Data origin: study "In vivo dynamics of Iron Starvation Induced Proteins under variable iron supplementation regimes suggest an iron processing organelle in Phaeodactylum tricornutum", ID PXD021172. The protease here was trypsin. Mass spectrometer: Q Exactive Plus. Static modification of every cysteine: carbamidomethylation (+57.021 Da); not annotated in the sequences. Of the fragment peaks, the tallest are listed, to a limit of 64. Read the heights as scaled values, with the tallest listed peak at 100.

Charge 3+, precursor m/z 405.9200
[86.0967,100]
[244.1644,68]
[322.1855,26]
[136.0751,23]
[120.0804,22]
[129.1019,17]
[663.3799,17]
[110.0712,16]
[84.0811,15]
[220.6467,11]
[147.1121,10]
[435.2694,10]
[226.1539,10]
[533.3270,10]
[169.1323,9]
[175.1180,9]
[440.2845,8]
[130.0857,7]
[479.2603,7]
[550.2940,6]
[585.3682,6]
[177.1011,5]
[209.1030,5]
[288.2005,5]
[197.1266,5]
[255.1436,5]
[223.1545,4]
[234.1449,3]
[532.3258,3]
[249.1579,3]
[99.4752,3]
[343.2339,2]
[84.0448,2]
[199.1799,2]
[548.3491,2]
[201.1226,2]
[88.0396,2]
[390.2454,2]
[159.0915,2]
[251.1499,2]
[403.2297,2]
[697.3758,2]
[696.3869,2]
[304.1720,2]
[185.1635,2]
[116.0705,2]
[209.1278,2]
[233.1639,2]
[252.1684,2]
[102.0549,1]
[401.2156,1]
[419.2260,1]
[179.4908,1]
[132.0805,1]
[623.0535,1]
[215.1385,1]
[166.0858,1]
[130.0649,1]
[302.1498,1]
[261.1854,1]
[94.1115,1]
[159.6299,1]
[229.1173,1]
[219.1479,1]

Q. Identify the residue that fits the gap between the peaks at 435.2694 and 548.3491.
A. The step is 113.0797; leucine or isoleucine (L/I) has residue mass 113.0841 and matches it.

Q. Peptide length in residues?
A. The peptide is 11 residues long.

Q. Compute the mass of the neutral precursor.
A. The m/z less the proton mass (1.00728), all multiplied by 3, is 1214.738 Da.

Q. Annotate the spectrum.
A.
m/z 147.1121: y1
m/z 244.1644: y2
m/z 343.2339: y3
m/z 440.2845: y4
m/z 220.6467: y4²⁺
m/z 322.1855: b3
m/z 435.2694: b4
m/z 548.3491: b5
m/z 663.3799: b6
m/z 129.1019: y1-H2O
m/z 130.0857: y1-NH3
m/z 226.1539: y2-H2O
m/z 304.1720: b3-H2O
m/z 169.1323: PV-CO internal
m/z 197.1266: PV internal
m/z 201.1226: LD-CO internal
m/z 209.1030: AH internal
m/z 223.1545: HI-CO internal
m/z 229.1173: LD internal
m/z 251.1499: HI internal
m/z 479.2603: HILD internal
m/z 84.0811: K-NH3 immonium
m/z 86.0967: L/I immonium
m/z 88.0396: D immonium
m/z 110.0712: H immonium

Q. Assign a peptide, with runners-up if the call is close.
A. LAHILDLPVPK 99%

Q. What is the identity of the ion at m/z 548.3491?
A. The peak at m/z 548.3491 is b5: the first 5 residues (LAHIL), charge 1+.